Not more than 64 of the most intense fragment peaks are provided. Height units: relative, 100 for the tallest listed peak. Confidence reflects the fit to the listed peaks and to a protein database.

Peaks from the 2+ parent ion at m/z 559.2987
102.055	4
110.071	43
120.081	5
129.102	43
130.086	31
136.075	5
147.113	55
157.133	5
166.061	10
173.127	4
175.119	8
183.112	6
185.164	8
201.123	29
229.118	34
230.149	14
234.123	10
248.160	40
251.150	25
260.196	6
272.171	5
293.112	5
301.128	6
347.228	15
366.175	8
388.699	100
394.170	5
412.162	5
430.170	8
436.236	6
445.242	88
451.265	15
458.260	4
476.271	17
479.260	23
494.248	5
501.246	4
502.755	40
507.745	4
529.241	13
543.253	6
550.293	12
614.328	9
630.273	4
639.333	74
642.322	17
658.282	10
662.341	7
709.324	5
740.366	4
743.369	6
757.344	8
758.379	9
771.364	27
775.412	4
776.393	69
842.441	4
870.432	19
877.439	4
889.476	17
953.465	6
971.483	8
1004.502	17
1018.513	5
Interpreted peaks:
- 147.113: y1
- 248.160: y2
- 347.228: y3
- 476.271: y4
- 639.333: y5
- 776.393: y6
- 388.699: y6^2
- 889.476: y7
- 445.242: y7^2
- 1004.502: y8
- 502.755: y8^2
- 229.118: b2
- 479.260: b4
- 642.322: b5
- 771.364: b6
- 870.432: b7
- 971.483: b8
- 129.102: y1-H2O
- 130.086: y1-NH3
- 230.149: y2-H2O
- 458.260: y4-H2O
- 758.379: y6-H2O
- 436.236: y7-H2O^2
- 953.465: b8-H2O
- 201.123: a2
- 451.265: a4
- 614.328: a5
- 743.369: a6
- 842.441: a7
- 550.293: precursor-H2O^2
- 251.150: internal IH
- 293.112: internal YE
- 301.128: internal HY
- 366.175: internal DIH
- 412.162: internal HYE-H2O
- 430.170: internal HYE
- 529.241: internal DIHY
- 543.253: internal IHYE
- 102.055: E immonium
- 110.071: H immonium
- 136.075: Y immonium
Proposed peptide: LDIHYEVTK - confident
Monoisotopic mass: 1116.5815 Da; Precursor mass error: +1.2 ppm; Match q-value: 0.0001; Protein: LysM domain-containing protein (AXG93_3265s1020, A0A176VM98); Location: 74-82; Protein's organism: Marchantia polymorpha; Measured neutral mass: 1116.583 Da; Order not fixed by the main ion series: none

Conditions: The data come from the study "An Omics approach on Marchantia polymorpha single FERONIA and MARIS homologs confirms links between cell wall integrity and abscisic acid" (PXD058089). Source species: Marchantia polymorpha. Sample details: run type: fraction series; material: thallus with rhizoids; pooled conditions: Tak-1, Tak-2, Mpfer-1, Mpmri-1; extract: strong cation exchange fractionation; fraction: SCX fraction 7. Enzymatic digestion was performed using trypsin. Acquisition details: instrument Q Exactive Plus, fragmentation HCD.